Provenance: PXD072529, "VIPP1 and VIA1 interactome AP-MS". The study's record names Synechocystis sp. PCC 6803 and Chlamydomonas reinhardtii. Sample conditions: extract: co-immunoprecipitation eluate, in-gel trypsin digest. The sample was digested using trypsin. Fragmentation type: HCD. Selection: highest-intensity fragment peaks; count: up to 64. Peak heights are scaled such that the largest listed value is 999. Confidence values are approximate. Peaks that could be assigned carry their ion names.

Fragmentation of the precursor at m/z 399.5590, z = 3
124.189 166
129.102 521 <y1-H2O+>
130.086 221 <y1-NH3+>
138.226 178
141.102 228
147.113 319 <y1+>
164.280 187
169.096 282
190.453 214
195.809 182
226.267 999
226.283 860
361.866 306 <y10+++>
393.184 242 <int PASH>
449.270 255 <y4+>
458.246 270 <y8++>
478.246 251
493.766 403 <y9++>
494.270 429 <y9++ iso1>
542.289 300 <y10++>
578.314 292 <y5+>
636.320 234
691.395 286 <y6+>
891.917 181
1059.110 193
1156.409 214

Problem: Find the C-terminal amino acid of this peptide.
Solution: Lysine (K).

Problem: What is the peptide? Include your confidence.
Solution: LPASHLESSKK (prob. 99%)